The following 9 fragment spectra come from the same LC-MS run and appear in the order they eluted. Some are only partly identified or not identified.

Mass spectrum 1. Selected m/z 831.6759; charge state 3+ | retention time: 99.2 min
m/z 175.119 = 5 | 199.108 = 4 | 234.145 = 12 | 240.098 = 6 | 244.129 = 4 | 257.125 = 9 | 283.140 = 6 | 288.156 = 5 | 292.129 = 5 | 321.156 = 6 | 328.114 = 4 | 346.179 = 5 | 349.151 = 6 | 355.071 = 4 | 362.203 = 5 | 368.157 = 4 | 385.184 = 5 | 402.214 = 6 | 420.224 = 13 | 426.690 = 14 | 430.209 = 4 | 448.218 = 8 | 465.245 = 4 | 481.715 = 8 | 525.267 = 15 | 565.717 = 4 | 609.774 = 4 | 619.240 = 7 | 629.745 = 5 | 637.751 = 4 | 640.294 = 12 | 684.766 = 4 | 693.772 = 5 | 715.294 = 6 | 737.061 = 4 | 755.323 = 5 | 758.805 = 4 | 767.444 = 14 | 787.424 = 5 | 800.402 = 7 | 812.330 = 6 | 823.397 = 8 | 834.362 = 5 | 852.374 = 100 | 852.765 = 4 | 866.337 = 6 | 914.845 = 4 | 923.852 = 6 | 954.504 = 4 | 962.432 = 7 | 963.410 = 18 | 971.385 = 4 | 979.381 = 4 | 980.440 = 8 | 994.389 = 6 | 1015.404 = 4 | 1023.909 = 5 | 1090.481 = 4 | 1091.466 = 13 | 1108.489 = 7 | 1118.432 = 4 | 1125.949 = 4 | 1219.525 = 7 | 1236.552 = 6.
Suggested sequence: VGSGFSIDGQQQQQQPDDYQSK plus an iron(III) ion in place of three protons (+52.911 Da), site not determined
ID confidence: highly likely, 90%
Organism: Drosophila melanogaster
Ion assignments:
- 234.145: y2+
- 244.129: b3+
- 257.125: internal QQ
- 283.140: b4-H2O+
- 292.129: internal YQ
- 328.114: internal PDD
- 349.151: internal GSGF
- 362.203: y3+
- 385.184: internal QQQ
- 420.224: a5+
- 426.690: y7++
- 430.209: b5-H2O+
- 448.218: b5+
- 481.715: y8-H2O++
- 525.267: y4+
- 609.774: y10-H2O++
- 619.240: internal PDDYQ
- 640.294: y5+
- 755.323: y6+
- 834.362: y7-H2O+
- 852.374: y7+
- 963.410: y8-NH3+
- 980.440: y8+
- 1090.481: y9-H2O+
- 1091.466: y9-NH3+
- 1108.489: y9+
- 1219.525: y10-NH3+
- 1236.552: y10+

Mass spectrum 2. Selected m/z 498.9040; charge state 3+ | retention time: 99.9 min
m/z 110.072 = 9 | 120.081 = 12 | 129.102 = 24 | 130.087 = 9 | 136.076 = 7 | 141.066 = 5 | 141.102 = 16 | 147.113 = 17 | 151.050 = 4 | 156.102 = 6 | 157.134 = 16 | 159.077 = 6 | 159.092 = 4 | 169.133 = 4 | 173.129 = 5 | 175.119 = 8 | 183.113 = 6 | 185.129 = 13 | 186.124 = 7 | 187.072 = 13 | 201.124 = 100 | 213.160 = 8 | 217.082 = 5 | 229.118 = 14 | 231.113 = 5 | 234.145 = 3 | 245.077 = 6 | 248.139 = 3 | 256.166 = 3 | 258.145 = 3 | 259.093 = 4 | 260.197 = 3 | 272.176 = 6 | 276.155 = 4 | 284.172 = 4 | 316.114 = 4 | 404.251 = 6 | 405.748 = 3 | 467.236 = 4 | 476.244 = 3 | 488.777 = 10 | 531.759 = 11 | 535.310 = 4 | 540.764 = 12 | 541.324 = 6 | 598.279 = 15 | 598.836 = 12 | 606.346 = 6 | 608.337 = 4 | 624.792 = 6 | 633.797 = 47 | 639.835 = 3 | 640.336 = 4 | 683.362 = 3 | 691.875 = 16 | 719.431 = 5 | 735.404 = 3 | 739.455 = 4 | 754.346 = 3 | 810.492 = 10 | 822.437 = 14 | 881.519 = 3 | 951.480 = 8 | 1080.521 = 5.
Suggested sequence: DIADEESW(+31.99)IKEK
ID confidence: highly likely, 90%
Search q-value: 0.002
Organism: Drosophila melanogaster
Residues whose order the peaks leave open: D1-I2, W8-I9
Ion assignments:
- 129.102: y1-H2O+
- 130.087: y1-NH3+
- 147.113: y1+
- 157.134: internal IA-CO
- 159.077: internal AD-CO
- 159.092: imm(W)
- 185.129: internal IA
- 187.072: internal AD
- 201.124: a2+
- 217.082: internal ES
- 229.118: b2+
- 245.077: internal DE
- 258.145: y2-H2O+
- 259.093: internal EE
- 276.155: y2+
- 316.114: internal ADE
- 404.251: y3+
- 467.236: y7-H2O++
- 476.244: y7++
- 531.759: y8-H2O++
- 540.764: y8++
- 598.279: y9++
- 624.792: y10-H2O++
- 633.797: y10++
- 735.404: y5+
- 822.437: y6+
- 951.480: y7+
- 1080.521: y8+

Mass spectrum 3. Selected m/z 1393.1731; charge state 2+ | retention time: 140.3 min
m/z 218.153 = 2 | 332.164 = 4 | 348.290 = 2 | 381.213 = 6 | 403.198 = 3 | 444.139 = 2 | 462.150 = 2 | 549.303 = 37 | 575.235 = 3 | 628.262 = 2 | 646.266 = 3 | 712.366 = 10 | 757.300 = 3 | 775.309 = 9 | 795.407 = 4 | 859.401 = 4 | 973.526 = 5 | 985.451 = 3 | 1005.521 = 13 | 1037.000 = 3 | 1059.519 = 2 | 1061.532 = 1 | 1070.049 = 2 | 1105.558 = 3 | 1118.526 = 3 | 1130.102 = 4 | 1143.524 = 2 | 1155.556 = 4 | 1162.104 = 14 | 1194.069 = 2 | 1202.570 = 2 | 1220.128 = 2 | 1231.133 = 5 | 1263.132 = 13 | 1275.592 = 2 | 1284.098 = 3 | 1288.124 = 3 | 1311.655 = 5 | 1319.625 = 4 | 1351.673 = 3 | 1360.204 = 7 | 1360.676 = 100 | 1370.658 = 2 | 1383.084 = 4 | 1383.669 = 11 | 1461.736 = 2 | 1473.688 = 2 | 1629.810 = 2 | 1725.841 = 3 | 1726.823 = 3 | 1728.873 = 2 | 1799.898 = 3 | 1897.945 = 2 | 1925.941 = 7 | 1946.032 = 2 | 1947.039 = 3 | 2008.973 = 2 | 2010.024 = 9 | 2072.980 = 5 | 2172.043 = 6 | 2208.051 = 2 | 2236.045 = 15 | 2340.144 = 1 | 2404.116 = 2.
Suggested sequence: SGDSDLAEPIAVRPTSETVM(+15.99)YPAYAK picked at isotope +1
ID confidence: almost certain, 99%
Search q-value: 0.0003
Residues whose order the peaks leave open: S1-D3, S4-D5, P9-I10, P14-T15, S16-E17, T18-V19, P22-A23
Ion assignments:
- 218.153: y2+
- 381.213: y3+
- 403.198: internal PAYA
- 444.139: b5-H2O+
- 462.150: b5+
- 549.303: y5+
- 575.235: b6+
- 628.262: b7-H2O+
- 646.266: b7+
- 712.366: y6+
- 757.300: b8-H2O+
- 775.309: b8+
- 795.407: y7-CH4SO+
- 859.401: y7+
- 973.526: y18-CH4SO++
- 985.451: b10+
- 1005.521: y18++
- 1037.000: b20++
- 1059.519: y9+
- 1061.532: y19-NH3++
- 1070.049: y19++
- 1105.558: y20++
- 1118.526: b21++
- 1130.102: y21-CH4SO++
- 1155.556: b12+
- 1162.104: y21++
- 1194.069: b23-NH3++
- 1202.570: b23++
- 1231.133: y23-CH4SO++
- 1263.132: y23++
- 1275.592: y11+
- 1284.098: b24++
- 1311.655: b13+
- 1319.625: b25++
- 1360.676: precursor-CH4SO++
- 1383.669: precursor-H2O++
- 1473.688: y13+
- 1629.810: y14+
- 1725.841: b17+
- 1728.873: y15+
- 1799.898: y16+
- 1897.945: a19+
- 1925.941: b19+
- 1946.032: y18-CH4SO+
- 1947.039: y18-CH4SO+ iso1
- 2008.973: b20-CH4SO+
- 2010.024: y18+
- 2072.980: b20+
- 2172.043: b21-CH4SO+
- 2208.051: a21+
- 2236.045: b21+
- 2340.144: b23-CH4SO+
- 2404.116: b23+

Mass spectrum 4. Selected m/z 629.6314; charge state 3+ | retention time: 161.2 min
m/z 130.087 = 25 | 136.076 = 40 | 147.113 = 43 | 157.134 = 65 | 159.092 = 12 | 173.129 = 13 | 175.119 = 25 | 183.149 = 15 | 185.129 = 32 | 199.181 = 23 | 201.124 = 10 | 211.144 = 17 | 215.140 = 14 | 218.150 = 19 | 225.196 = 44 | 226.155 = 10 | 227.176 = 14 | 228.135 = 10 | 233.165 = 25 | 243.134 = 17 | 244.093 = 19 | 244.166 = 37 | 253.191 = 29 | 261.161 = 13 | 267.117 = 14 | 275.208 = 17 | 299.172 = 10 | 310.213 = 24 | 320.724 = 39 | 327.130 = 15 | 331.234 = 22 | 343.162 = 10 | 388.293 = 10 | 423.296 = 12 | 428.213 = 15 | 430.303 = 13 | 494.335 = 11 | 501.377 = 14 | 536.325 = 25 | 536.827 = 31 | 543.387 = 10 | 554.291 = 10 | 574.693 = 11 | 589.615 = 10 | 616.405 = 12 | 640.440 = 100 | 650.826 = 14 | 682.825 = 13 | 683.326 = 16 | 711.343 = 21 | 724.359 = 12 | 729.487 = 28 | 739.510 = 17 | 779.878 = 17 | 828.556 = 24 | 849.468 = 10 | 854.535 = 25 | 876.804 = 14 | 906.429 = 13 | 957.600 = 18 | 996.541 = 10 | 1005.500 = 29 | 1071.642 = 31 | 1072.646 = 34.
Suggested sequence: M(+15.99)FEKDAEIDVPLVLAK and an iron(III) ion in place of three protons (+52.911 Da), position not fixed by the fragments
ID confidence: highly likely, 90%
Organism: Drosophila melanogaster
Ion assignments:
- 130.087: y1-NH3+
- 147.113: y1+
- 201.124: y2-NH3+
- 218.150: y2+
- 267.117: a2+
- 310.213: internal VPL
- 320.724: y6++
- 331.234: y3+
- 423.296: internal PLVL
- 430.303: y4+
- 494.335: internal PLVLA
- 543.387: y5+
- 574.693: b9++
- 640.440: y6+
- 739.510: y7+
- 854.535: y8+

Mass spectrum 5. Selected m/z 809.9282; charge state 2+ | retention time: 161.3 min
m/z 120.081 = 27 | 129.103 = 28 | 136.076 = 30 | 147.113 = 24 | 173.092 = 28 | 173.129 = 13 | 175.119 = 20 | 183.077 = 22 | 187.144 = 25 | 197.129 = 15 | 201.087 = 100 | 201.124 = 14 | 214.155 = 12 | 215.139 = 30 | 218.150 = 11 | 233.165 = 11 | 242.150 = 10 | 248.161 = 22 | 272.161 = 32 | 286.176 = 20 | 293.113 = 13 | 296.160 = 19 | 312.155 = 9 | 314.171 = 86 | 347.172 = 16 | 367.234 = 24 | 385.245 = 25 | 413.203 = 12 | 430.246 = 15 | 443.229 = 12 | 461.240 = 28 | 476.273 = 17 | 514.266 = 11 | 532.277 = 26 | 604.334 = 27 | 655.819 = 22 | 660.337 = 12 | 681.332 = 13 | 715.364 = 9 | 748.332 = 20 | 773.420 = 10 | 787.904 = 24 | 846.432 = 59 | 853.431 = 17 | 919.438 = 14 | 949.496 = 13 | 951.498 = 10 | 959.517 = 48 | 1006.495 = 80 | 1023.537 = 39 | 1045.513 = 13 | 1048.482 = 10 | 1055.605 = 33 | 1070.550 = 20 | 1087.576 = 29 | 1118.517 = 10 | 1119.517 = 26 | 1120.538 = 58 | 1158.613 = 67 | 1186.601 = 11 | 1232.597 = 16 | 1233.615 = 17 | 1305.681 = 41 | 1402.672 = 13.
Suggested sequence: (+42.01)-SALFAQINQGADITK
ID confidence: more likely than not, 65%
Ion assignments:
- 120.081: imm(F)
- 129.103: y1-H2O+
- 147.113: y1+
- 173.092: a2+
- 183.077: b2-H2O+
- 187.144: internal IT-CO
- 197.129: internal IT-H2O
- 201.087: b2+
- 214.155: internal QI-CO
- 215.139: internal IT
- 242.150: internal QI
- 248.161: y2+
- 286.176: a3+
- 296.160: b3-H2O+
- 314.171: b3+
- 347.172: internal FAQ
- 443.229: b4-H2O+
- 461.240: b4+
- 476.273: y4+
- 514.266: b5-H2O+
- 532.277: b5+
- 604.334: y6+
- 660.337: b6+
- 715.364: y7-NH3+
- 773.420: b7+
- 846.432: y8+
- 959.517: y9+
- 1070.550: y10-NH3+
- 1087.576: y10+
- 1158.613: y11+
- 1305.681: y12+

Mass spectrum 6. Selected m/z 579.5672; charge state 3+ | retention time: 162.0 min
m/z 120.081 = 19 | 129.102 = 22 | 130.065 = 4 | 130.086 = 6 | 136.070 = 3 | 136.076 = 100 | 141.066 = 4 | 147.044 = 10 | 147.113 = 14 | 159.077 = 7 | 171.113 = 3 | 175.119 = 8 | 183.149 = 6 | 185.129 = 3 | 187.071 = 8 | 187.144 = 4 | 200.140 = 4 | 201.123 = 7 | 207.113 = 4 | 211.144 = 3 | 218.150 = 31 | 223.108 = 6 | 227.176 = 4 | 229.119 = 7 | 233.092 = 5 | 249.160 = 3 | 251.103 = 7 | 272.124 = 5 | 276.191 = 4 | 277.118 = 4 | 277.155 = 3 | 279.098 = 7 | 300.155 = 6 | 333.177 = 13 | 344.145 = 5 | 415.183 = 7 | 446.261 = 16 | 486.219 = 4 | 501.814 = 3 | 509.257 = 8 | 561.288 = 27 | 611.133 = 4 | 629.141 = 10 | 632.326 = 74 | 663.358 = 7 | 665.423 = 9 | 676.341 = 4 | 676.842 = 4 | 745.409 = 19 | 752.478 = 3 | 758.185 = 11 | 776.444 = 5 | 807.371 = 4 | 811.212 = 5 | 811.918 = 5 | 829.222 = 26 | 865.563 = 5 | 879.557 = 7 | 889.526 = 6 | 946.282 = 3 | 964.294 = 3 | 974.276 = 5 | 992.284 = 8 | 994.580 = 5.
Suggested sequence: DAYPEEAYIADLDAK + an iron(III) ion in place of three protons (+52.911 Da) (site open)
ID confidence: highly likely, 90%
Ion assignments:
- 129.102: y1-H2O+
- 130.086: y1-NH3+
- 136.076: imm(Y)
- 147.113: y1+
- 159.077: a2+
- 185.129: internal IA
- 187.071: b2+
- 200.140: y2-H2O+
- 201.123: y2-NH3+
- 218.150: y2+
- 229.119: internal DL
- 249.160: internal YI-CO
- 277.155: internal YI
- 300.155: internal IAD
- 333.177: y3+
- 344.145: internal DLD
- 415.183: internal ADLD
- 446.261: y4+
- 561.288: y5+
- 611.133: b5-H2O+
- 629.141: b5+
- 632.326: y6+
- 745.409: y7+
- 758.185: b6+
- 811.212: b7-H2O+
- 829.222: b7+
- 964.294: a8+
- 974.276: b8-H2O+
- 992.284: b8+

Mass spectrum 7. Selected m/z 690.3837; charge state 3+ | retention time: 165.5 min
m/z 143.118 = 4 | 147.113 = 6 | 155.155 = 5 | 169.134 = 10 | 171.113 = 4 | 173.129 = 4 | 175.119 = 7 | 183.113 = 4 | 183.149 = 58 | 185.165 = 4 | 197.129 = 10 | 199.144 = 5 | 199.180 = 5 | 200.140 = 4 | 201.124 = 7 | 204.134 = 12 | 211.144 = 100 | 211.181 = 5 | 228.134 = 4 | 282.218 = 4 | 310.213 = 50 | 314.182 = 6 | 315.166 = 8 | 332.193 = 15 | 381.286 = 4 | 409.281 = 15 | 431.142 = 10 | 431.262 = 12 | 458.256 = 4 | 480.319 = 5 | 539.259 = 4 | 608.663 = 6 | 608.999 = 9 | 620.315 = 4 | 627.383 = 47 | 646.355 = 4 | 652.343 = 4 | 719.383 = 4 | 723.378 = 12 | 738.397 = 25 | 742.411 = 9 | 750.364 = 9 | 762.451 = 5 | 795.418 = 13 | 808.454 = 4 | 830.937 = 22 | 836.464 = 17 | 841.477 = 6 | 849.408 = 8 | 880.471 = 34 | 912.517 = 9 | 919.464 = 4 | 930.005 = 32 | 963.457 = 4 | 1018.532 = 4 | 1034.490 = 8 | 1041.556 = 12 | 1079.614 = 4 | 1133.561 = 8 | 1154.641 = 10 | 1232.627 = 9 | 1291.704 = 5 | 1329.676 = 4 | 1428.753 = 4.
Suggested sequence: (+26.02)-LAVVANPSHLEAVDPVVQGK
ID confidence: highly likely, 90%
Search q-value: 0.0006
Organism: Drosophila melanogaster
Residues whose order the peaks leave open: L1-A2, P7-S8, P15-V16
Ion assignments:
- 143.118: internal AV-CO
- 147.113: y1+
- 169.134: internal PV-CO
- 171.113: internal AV
- 183.149: a2+
- 197.129: internal PV
- 199.144: internal VV
- 200.140: internal VQ-CO
- 204.134: y2+
- 211.144: b2+
- 228.134: internal VQ
- 282.218: a3+
- 310.213: b3+
- 314.182: y3-H2O+
- 315.166: y3-NH3+
- 332.193: y3+
- 381.286: a4+
- 409.281: b4+
- 431.262: y4+
- 458.256: b9++
- 480.319: b5+
- 627.383: y6+
- 646.355: y12++
- 738.397: y14++
- 742.411: y7+
- 795.418: y15++
- 830.937: y16++
- 841.477: y8+
- 880.471: y17++
- 912.517: y9+
- 930.005: y18++
- 1041.556: y10+
- 1154.641: y11+
- 1291.704: y12+

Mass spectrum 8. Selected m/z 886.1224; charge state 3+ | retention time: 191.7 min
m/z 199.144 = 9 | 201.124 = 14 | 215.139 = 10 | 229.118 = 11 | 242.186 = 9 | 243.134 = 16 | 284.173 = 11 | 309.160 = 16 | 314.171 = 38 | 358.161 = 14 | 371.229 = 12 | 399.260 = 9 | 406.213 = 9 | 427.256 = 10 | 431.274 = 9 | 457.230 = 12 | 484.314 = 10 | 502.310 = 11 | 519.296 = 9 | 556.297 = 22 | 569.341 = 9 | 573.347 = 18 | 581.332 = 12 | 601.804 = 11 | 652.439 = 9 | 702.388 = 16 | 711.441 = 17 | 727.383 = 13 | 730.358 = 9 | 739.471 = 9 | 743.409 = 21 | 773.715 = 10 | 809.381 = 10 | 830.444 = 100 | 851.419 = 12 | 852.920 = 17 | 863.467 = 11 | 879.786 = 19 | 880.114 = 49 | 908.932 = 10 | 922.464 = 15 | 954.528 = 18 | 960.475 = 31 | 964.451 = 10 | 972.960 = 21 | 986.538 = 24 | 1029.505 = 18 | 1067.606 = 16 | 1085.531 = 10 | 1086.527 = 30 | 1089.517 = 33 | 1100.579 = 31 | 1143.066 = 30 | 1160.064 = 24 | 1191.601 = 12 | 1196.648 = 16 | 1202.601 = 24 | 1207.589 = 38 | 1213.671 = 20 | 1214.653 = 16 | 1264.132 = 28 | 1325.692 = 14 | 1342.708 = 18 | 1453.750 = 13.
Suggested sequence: KLELNIQDLEEQLEEEEAARQK picked at isotope +1
ID confidence: almost certain, 99%
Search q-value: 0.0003
Residues whose order the peaks leave open: R20-K22
Ion assignments:
- 201.124: internal DL-CO
- 215.139: internal LE-CO
- 229.118: internal DL
- 242.186: b2+
- 243.134: internal LE
- 358.161: internal DLE
- 371.229: b3+
- 431.274: y3+
- 484.314: b4+
- 502.310: y4+
- 573.347: y5+
- 581.332: b5-NH3+
- 601.804: y10++
- 702.388: y6+
- 711.441: b6+
- 727.383: b12++
- 730.358: y12++
- 851.419: y14++
- 879.786: precursor-H2O+++
- 880.114: precursor-NH3+++
- 908.932: y15++
- 954.528: b8+
- 960.475: y8+
- 964.451: y16-NH3++
- 972.960: y16++
- 1029.505: y17++
- 1067.606: b9+
- 1086.527: y18++
- 1089.517: y9+
- 1143.066: y19++
- 1196.648: b10+
- 1202.601: y10+
- 1207.589: y20++
- 1264.132: y21++
- 1325.692: b11+
- 1453.750: b12+

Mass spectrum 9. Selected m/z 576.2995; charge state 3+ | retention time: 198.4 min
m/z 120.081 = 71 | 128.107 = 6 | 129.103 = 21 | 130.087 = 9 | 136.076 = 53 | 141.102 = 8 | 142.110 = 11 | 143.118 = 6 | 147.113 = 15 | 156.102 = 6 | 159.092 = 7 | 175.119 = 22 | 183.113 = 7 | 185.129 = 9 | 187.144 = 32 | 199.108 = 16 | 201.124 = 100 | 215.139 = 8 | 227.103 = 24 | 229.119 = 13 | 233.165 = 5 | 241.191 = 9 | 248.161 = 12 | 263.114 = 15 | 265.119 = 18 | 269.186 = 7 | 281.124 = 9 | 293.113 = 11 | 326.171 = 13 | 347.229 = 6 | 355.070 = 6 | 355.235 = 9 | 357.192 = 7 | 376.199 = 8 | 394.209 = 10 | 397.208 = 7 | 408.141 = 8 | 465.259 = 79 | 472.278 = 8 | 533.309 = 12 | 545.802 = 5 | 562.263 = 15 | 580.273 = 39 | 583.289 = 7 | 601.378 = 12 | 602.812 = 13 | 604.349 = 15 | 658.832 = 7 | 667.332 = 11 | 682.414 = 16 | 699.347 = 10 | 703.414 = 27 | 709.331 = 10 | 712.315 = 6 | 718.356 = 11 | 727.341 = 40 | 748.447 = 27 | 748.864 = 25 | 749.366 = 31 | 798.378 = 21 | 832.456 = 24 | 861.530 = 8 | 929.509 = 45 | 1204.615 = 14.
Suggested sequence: (+42.01)-THIADFAPEVAWVTK
ID confidence: highly likely, 90%
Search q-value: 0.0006
Residues whose order the peaks leave open: T1-H2, A4-D5
Ion assignments:
- 120.081: imm(F)
- 129.103: y1-H2O+
- 130.087: y1-NH3+
- 147.113: y1+
- 159.092: imm(W)
- 183.113: internal VT-H2O
- 185.129: internal IA
- 199.108: internal PE-CO
- 201.124: internal VT
- 227.103: internal PE
- 229.119: internal EV
- 248.161: y2+
- 263.114: b2-H2O+
- 281.124: b2+
- 326.171: internal PEV
- 347.229: y3+
- 357.192: internal VAW
- 376.199: b3-H2O+
- 394.209: b3+
- 397.208: internal APEV
- 465.259: y8++
- 533.309: y4+
- 562.263: b5-H2O+
- 580.273: b5+
- 583.289: internal PEVAW
- 604.349: y5+
- 658.832: y12-NH3++
- 699.347: a6+
- 703.414: y6+
- 709.331: b6-H2O+
- 727.341: b6+
- 798.378: b7+
- 832.456: y7+
- 929.509: y8+

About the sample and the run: Source organism: Drosophila melanogaster. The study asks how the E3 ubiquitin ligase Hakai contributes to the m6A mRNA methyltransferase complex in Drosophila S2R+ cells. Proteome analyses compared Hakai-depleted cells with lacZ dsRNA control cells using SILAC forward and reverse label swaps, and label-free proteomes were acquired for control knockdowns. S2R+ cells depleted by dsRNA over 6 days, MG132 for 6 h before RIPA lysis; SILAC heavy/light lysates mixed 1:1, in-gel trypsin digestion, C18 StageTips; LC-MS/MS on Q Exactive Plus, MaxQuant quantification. Sample conditions: strain: S2R+; material: cells; genotype: control knockdown (lacZ dsRNA). Peptides were generated by digestion with trypsin. The instrument was Q Exactive Plus, and the fragmentation method was HCD.